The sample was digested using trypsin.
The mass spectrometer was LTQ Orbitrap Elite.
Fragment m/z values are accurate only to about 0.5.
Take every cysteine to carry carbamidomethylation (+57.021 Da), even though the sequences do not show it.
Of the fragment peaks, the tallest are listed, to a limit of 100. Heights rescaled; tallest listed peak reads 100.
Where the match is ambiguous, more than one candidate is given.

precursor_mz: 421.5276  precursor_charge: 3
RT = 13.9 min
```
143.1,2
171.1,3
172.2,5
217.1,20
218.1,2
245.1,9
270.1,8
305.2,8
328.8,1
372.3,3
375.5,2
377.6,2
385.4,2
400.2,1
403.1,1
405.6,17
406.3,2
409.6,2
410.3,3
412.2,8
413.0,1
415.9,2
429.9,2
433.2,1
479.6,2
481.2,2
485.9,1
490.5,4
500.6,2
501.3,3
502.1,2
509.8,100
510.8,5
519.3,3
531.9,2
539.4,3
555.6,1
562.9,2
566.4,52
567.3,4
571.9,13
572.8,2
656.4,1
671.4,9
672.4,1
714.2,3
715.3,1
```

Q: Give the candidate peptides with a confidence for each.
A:
1. MLCAMHVDTGK | secure

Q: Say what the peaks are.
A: [(305.2, "y3 +TGK"), (519.3, "y5 +VD"), (429.9, "y8++ +AMH"), (509.8, "y9++ +C"), (566.4, "y10++ +L"), (245.1, "b2 +ML"), (479.6, "b8++"), (217.1, "a2")]